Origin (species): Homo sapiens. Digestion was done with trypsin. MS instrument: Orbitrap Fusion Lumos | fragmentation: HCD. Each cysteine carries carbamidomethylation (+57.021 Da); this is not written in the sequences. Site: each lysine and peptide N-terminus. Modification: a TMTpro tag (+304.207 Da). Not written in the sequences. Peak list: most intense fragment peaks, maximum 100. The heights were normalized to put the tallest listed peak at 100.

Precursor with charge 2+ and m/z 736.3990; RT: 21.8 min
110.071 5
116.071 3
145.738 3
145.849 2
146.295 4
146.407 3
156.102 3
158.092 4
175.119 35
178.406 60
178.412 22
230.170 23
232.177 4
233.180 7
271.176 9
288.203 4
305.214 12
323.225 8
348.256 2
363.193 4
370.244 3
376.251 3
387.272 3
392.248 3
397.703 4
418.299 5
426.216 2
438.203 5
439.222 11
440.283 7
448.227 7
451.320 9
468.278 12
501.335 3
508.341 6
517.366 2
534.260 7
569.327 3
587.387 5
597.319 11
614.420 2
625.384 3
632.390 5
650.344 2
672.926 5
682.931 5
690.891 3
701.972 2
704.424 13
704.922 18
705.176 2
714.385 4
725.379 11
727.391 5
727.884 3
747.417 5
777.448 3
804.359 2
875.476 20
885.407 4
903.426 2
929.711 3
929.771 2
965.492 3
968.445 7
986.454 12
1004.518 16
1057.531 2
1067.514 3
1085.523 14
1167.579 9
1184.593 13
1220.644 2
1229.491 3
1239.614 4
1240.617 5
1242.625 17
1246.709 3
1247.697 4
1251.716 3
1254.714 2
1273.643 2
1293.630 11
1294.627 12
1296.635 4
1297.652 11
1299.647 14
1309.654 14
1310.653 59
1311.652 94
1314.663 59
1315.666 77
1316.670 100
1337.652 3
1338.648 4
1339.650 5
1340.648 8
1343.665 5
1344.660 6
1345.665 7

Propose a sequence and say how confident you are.
YEQCTVVLR 0.99

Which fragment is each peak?
* 175.119 = y1+
* 288.203 = y2+
* 387.272 = y3+
* 587.387 = y5+
* 747.417 = y6+
* 875.476 = y7+
* 1004.518 = y8+
* 468.278 = b1+
* 597.319 = b2+
* 725.379 = b3+
* 885.407 = b4+
* 986.454 = b5+
* 1085.523 = b6+
* 1184.593 = b7+
* 158.092 = y1-NH3+
* 271.176 = y2-NH3+
* 370.244 = y3-NH3+
* 968.445 = b5-H2O+
* 1067.514 = b6-H2O+
* 440.283 = a1+
* 569.327 = a2+
* 1057.531 = a6+
* 727.391 = prec-H2O++
* 727.884 = prec-NH3++
* 305.214 = intact tag

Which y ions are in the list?
y1, y2, y3, y5, y6, y7 and y8.

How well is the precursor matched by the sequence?
Against the calculated m/z of 736.3985, the error is +0.6 ppm.

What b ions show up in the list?
b1, b2, b3, b4, b5, b6 and b7.

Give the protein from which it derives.
Protein adenylyltransferase SelO, mitochondrial (SELENOO, Q9BVL4), residues 238 to 246.